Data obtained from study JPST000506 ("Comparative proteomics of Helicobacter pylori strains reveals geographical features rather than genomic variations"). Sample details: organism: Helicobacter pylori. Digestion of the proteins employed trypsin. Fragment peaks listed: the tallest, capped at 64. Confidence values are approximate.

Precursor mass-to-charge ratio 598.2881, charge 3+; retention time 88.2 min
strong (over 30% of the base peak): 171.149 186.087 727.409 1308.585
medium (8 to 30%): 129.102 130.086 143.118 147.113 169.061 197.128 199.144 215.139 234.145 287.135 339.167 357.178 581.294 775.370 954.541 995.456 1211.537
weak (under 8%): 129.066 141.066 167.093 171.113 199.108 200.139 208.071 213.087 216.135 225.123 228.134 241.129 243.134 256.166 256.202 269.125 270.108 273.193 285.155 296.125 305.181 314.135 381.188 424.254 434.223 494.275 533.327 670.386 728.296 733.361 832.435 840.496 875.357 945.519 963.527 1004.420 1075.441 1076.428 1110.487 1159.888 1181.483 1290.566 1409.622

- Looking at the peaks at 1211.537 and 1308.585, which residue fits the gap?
  The match is proline (P): gap 97.048, residue mass 97.053.

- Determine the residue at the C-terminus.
  Lysine (K)

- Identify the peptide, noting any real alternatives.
  VVGQTPTDGYH[+57.0215]FEASK
Assignment confidence: probable, 90%

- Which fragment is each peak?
  147.113: y1, 234.145: y2, 305.181: y3, 434.223: y4, 581.294: y5, 775.370: y6, 995.456: y8, 1110.487: y9, 1211.537: y10, 1308.585: y11, 1409.622: y12, 199.144: b2, 256.166: b3, 129.102: y1-H2O, 130.086: y1-NH3, 216.135: y2-H2O, 1290.566: y11-H2O, 171.149: a2, 171.113: int TP-CO, 186.087: int GQ, 199.108: int TP, 269.125: int GQT-H2O, 285.155: int VGQ, 287.135: int GQT, 296.125: int PTD-H2O, 314.135: int PTD, 728.296: int PTDGYH[+57.0215]

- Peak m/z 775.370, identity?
  The signal at m/z 775.370 is annotated y6: the last 6 residues (HFEASK), charge 1+.

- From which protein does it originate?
  Flavodoxin (fldA, O25776, Helicobacter pylori), residues 112 to 127.

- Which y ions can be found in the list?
  y1, y2, y3, y4, y5, y6, y8, y9, y10, y11 and y12.